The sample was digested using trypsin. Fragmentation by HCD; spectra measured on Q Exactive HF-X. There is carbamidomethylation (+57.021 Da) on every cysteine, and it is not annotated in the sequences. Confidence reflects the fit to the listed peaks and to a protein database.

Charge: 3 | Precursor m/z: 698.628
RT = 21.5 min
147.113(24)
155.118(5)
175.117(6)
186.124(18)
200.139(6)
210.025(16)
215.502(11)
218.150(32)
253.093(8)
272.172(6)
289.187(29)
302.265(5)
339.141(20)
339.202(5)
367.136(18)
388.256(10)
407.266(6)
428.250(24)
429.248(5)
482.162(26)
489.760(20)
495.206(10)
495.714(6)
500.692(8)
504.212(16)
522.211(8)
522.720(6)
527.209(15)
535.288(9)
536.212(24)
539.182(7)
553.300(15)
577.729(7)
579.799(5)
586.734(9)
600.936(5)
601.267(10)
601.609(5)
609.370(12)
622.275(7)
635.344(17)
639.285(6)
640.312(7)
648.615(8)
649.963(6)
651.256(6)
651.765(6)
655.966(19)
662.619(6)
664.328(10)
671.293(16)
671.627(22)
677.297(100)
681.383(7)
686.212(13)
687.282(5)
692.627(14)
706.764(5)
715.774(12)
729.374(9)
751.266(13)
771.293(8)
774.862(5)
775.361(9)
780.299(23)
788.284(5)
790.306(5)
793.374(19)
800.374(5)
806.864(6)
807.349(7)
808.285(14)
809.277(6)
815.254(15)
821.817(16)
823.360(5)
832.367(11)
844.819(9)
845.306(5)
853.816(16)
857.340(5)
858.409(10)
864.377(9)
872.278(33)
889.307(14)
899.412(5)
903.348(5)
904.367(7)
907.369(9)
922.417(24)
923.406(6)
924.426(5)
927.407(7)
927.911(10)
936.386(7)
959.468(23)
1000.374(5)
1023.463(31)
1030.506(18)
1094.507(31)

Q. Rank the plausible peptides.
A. GGDHDGM[+15.9949]EGKATEEEM[+15.9949]VAAK
Confidence in the match: very strong, 99%

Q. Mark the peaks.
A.
mz,ion
147.113,y1
218.150,y2
289.187,y3
388.256,y4
535.288,y5
664.328,y6
793.374,y7
922.417,y8
1023.463,y9
1094.507,y10
640.312,y12++
806.864,y15++
864.377,y16++
622.275,y17+++
367.136,b4
482.162,b5
539.182,b6
686.212,b7
815.254,b8
872.278,b9
1000.374,b10
500.692,b10++
536.212,b11++
586.734,b12++
651.256,b13++
715.774,b14++
780.299,b15++
853.816,b16++
903.348,b17++
200.139,y2-H2O
729.374,y7-CH4SO
775.361,y7-H2O
959.468,y9-CH4SO
1030.506,y10-CH4SO
774.862,y15-CH4SO++
751.266,b8-CH4SO
808.285,b9-CH4SO
527.209,b11-H2O++
577.729,b12-H2O++
706.764,b14-H2O++
771.293,b15-H2O++
844.819,b16-H2O++
845.306,b16-NH3++
339.141,a4
677.297,precursor-CH4SO+++
692.627,precursor-H2O+++
186.124,int. GK
253.093,int. DH